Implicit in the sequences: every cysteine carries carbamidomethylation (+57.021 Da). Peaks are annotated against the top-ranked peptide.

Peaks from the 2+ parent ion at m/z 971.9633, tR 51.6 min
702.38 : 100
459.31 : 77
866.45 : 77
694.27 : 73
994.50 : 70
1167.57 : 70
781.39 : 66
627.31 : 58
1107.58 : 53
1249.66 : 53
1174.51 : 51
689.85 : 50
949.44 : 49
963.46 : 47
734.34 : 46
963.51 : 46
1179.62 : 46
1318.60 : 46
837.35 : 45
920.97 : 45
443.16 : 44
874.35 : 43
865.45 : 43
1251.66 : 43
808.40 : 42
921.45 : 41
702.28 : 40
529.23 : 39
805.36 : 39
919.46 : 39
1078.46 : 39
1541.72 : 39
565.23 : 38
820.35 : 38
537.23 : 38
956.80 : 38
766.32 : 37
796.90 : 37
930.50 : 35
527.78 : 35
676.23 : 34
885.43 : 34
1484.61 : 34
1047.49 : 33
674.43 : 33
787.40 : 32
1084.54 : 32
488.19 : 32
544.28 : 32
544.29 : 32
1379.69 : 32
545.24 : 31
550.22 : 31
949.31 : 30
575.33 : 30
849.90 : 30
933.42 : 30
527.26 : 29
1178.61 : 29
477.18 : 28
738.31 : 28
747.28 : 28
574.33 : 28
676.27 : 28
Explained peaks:
* 459.31 = y4
* 574.33 = y5
* 702.38 = y7
* 865.45 = y8
* 994.50 = y9
* 1107.58 = y10
* 1178.61 = y11
* 1249.66 = y12
* 689.85 = y13++
* 565.23 = b6
* 694.27 = b7
* 949.44 = b10
* 1078.46 = b11
* 1484.61 = b15
* 919.46 = y18-H2O++
* 676.27 = b7-H2O
* 747.28 = b8-H2O
* 537.23 = a6
* 963.46 = precursor-NH3++
Peptide call: SGADAYEAALEYGADGVKR 99%
Error: +2.7 ppm | Bonds covered: 9 of 18 | Protein: Lea1-C (D4NWE1) | Protein positions: 144-162

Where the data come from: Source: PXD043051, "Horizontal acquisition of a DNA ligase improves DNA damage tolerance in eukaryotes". Sample: Adineta vaga. The digestion used trypsin. MS used: timsTOF Pro.